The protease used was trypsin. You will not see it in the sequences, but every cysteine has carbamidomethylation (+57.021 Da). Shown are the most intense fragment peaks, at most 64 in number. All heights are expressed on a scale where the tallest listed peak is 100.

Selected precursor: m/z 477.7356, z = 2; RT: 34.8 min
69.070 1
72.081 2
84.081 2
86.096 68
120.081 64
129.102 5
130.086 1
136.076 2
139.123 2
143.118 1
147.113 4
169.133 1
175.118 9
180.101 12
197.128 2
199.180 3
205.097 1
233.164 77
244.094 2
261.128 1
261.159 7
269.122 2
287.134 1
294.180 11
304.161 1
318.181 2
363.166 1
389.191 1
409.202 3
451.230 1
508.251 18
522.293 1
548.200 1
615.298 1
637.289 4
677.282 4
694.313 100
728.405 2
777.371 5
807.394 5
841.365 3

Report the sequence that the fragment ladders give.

The 2+ precursor ion, m/z 477.7356, has neutral mass 953.457 Da.

y ladder as read from the C-terminus, with water plus a proton (19.018) as the base:
y1 175.118: +156.100 = R
y2 304.161: +129.043 = E
y3 451.230: +147.069 = F
y4 508.251: +57.021 = G
y5 637.289: +129.038 = E
y6 694.313: +57.024 = G
y7 807.394: +113.081 = L/I
Intact peptide (MH+) less the final y ion: 147.07 = F

We read the b series from the N-terminus, starting from a proton (1.007):
b2 261.159: +260.152 = perhaps F + L/I (order unknown)
b3 318.181: +57.022 = G

This spectrum was matched to FIGEGFER, which has a computed mass of 953.461 Da. Telling L from I takes more than these masses.

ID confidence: 99%
Ions assigned: L/I immonium (86.10) | F immonium (120.08) | y1 (175.12) | int. GF (205.10) | a2 (233.16) | int. GEG (244.09) | b2 (261.16) | y2-NH3 (287.13) | y2 (304.16) | b3 (318.18) | y3 (451.23) | y4 (508.25) | y5 (637.29) | y6-NH3 (677.28) | y6 (694.31) | y7 (807.39)